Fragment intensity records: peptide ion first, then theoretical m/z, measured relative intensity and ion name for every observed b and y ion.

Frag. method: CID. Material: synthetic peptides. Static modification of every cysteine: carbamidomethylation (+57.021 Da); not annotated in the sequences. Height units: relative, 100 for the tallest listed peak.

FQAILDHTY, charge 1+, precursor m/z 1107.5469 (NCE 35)
926.473  100 [b8]
832.420  20 [y7]
825.425  71 [b7]
761.383  13 [y6]
688.366  9 [b6]
648.299  20 [y5]
573.340  3 [b5]
535.215  14 [y4]
460.255  6 [b4]
420.188  16 [y3]
347.171  5 [b3]

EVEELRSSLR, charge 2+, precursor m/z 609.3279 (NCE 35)
1043.537  5 [b9]
930.453  1 [b8]
843.421  3 [b7]
756.389  2 [b6]
600.288  100 [b5]
544.807  10 [y9++]
495.272  1 [y8++]
462.267  6 [y4]
430.751  6 [y7++]
422.214  1 [b7++]
375.235  1 [y3]
366.230  13 [y6++]
175.119  1 [y1]

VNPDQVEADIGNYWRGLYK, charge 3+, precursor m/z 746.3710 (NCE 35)
1069.519  2 [y18++]
1012.497  100 [y17++]
963.971  1 [y16++]
906.457  3 [y15++]
842.428  4 [y14++]
792.894  5 [y13++]
728.373  1 [y12++]
636.383  1 [y5]
635.341  2 [y10++]

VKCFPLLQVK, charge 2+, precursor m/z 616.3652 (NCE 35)
1085.618  13 [b9]
1004.560  100 [y8]
986.549  9 [b8]
858.491  9 [b7]
844.529  38 [y7]
745.407  4 [b6]
697.461  38 [y6]
632.323  1 [b5]
600.408  12 [y5]
566.831  36 [y9++]
543.312  7 [b9++]
535.270  13 [b4]
502.784  9 [y8++]
493.778  4 [b8++]
487.324  7 [y4]
429.749  4 [b7++]
388.201  17 [b3]
374.240  4 [y3]
373.207  4 [b6++]
316.665  1 [b5++]
246.181  3 [y2]
228.171  14 [b2]

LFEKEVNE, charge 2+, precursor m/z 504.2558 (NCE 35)
894.420  8 [y7]
860.451  20 [b7]
747.352  100 [y6]
746.408  32 [b6]
647.340  3 [b5]
618.309  15 [y5]
518.297  1 [b4]
490.214  4 [y4]
447.714  11 [y7++]
430.729  13 [b7++]
390.202  9 [b3]
361.172  2 [y3]
262.103  20 [y2]
261.160  38 [b2]
148.060  4 [y1]

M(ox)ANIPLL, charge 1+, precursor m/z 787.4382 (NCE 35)
656.344  21 [b6]
640.403  2 [y6]
569.366  2 [y5]
543.260  2 [b5]
455.323  6 [y4]
446.207  100 [b4]
342.239  11 [y3]
333.123  18 [b3]

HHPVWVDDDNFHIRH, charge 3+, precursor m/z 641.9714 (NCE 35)
1168.513  1 [y9]
1101.475  1 [b9]
1053.486  1 [y8]
893.924  6 [y14++]
884.919  13 [b14++]
871.421  2 [b7]
825.395  100 [y13++]
823.432  2 [y6]
806.868  2 [b13++]
776.868  4 [y12++]
756.394  3 [b6]
750.326  6 [b12++]
727.334  6 [y11++]
681.797  2 [b11++]
634.294  2 [y10++]
584.760  2 [y9++]
562.321  3 [y4]
551.241  4 [b9++]
527.247  6 [y8++]
469.733  4 [y7++]
425.262  3 [y3]
412.220  4 [y6++]
312.178  2 [y2]
275.125  14 [b2]
236.127  2 [b4++]

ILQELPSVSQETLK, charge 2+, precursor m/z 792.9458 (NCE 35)
1230.658  6 [y11]
1101.615  8 [y10]
988.531  100 [y9]
891.478  2 [y8]
880.514  5 [b8]
736.404  1 [y13++]
705.378  11 [y6]
694.413  1 [b6]
679.862  10 [y12++]
618.346  1 [y5]
597.361  31 [b5]
494.769  2 [y9++]
484.277  10 [b4]
355.234  3 [b3]

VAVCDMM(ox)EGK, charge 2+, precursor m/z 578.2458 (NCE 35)
1056.416  4 [y9]
1009.379  2 [b9]
985.379  25 [y8]
952.357  6 [b8]
886.310  49 [y7]
823.315  4 [b7]
726.280  21 [y6]
676.279  1 [b6]
611.253  7 [y5]
545.239  5 [b5]
528.712  10 [y9++]
493.193  100 [y8++]
480.212  3 [y4]
443.659  7 [y7++]
430.212  3 [b4]
333.177  3 [y3]
270.181  5 [b3]
204.134  3 [y2]
171.113  3 [b2]